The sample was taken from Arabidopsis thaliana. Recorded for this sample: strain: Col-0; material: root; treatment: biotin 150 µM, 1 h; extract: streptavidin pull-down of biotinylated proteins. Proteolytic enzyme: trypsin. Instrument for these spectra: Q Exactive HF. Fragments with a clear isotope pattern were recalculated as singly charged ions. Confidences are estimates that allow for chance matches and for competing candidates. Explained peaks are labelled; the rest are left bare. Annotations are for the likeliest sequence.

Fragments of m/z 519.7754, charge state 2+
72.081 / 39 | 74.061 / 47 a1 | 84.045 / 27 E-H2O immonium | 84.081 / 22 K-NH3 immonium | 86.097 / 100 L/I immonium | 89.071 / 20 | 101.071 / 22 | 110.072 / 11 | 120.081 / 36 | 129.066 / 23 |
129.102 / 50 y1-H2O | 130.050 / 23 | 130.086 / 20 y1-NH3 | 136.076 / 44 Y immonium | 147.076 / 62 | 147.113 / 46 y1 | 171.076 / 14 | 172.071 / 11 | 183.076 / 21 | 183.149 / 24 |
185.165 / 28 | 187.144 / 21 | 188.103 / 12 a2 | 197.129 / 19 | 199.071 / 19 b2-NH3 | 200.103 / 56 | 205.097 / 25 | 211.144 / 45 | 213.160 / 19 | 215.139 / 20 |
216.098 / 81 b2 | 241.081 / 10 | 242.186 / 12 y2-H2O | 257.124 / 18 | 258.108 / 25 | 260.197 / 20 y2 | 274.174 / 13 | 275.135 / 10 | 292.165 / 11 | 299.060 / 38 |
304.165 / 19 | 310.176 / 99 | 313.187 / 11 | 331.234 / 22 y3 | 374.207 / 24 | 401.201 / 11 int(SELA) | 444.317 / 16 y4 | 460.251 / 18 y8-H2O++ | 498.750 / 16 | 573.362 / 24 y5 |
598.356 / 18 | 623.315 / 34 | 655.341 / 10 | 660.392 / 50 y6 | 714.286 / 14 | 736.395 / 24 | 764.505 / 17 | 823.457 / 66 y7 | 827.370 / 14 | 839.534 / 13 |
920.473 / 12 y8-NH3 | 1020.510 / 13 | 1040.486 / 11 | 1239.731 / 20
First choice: TNYSELALK
Certainty: 0.99
Calculated monoisotopic mass: 1037.5393 Da; Mass error: -3.0 ppm; Backbone bonds with an ion: 7 of 8; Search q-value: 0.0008; Measured neutral mass: 1037.536 Da